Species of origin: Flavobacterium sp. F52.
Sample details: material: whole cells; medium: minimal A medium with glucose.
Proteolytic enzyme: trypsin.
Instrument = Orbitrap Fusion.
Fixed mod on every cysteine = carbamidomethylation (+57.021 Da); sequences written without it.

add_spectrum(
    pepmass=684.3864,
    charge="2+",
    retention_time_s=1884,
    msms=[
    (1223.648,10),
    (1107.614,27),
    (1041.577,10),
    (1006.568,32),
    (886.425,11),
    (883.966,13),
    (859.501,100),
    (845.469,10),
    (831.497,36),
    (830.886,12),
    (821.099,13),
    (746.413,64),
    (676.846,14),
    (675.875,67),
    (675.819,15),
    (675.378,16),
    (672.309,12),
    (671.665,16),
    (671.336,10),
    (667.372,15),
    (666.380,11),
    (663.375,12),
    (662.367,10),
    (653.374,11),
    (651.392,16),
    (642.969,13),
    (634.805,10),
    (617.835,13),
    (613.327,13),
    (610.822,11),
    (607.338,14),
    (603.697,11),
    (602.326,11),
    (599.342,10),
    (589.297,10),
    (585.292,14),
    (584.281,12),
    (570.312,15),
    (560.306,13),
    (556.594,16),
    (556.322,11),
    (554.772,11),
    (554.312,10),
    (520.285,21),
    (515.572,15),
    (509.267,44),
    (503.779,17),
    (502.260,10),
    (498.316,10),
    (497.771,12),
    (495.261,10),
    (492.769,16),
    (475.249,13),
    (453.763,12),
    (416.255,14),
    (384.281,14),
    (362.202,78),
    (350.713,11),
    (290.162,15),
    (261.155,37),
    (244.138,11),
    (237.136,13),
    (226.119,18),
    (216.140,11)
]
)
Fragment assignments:
261.155 → y(2)
362.202 → y(3)
509.267 → y(4)
554.312 → b(9)++
602.326 → b(10)-H2O++
675.378 → precursor-H2O++
675.875 → precursor-NH3++
746.413 → b(6)
859.501 → b(7)
1006.568 → b(8)
1107.614 → b(9)
Proposed sequence: LIRDTFIFTNK
Estimated confidence: near certain
Chemical formula: C64H102N16O17; Theoretical neutral mass: 1366.7609 Da; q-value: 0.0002; Observed mass: 1366.758 Da